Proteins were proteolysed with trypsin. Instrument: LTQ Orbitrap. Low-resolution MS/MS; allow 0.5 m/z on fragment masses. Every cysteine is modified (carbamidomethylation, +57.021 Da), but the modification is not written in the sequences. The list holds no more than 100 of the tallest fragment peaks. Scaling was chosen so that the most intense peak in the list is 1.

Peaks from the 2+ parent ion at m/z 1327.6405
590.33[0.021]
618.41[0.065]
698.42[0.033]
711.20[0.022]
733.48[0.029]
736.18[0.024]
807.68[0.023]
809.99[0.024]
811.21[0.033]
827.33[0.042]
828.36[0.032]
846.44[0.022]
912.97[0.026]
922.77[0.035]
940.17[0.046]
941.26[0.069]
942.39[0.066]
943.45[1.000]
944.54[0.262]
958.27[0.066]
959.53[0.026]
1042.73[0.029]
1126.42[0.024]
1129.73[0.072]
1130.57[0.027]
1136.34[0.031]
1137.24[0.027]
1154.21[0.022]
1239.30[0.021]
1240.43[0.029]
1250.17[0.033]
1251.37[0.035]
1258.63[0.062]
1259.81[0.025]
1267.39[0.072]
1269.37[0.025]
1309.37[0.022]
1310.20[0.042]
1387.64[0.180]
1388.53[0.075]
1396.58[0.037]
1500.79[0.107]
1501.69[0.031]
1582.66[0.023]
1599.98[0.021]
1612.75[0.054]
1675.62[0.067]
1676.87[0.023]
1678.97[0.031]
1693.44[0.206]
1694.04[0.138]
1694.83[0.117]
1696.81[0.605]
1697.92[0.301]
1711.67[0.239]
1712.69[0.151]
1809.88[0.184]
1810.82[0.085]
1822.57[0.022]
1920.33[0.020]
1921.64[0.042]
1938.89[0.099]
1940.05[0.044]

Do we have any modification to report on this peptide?
No, there is none to report.

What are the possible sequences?
#1 SADDNNVELPVIEESVPLDQIDSR - 0.99

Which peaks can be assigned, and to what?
[(618.41, "y5"), (698.42, "b7-H2O"), (733.48, "y6"), (827.33, "b8-H2O"), (846.44, "y7"), (941.26, "b9-NH3"), (943.45, "y8"), (944.54, "y8 isotope"), (958.27, "b9"), (1126.42, "a11"), (1129.73, "y10"), (1130.57, "y10 isotope"), (1136.34, "b11-H2O"), (1137.24, "b11-H2O isotope"), (1258.63, "y11"), (1259.81, "y11 isotope"), (1267.39, "b12"), (1387.64, "y12"), (1388.53, "y12 isotope"), (1396.58, "b13"), (1500.79, "y13"), (1501.69, "y13 isotope"), (1599.98, "y14"), (1612.75, "b15"), (1678.97, "y15-H2O"), (1696.81, "y15"), (1697.92, "y15 isotope"), (1711.67, "b16"), (1712.69, "b16 isotope"), (1809.88, "y16"), (1810.82, "y16 isotope"), (1938.89, "y17"), (1940.05, "y17 isotope")]

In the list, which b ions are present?
b9, b12, b13, b15 and b16.

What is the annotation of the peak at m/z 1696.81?
For m/z 1696.81, the assignment is y15: the last 15 residues (PVIEESVPLDQIDSR), charge 1+.

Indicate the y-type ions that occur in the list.
y5, y6, y7, y8, y10, y11, y12, y13, y14, y15, y16 and y17.

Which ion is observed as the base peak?
The ion at m/z 943.45 is y8, corresponding to the last 8 residues (PLDQIDSR), charge 1+.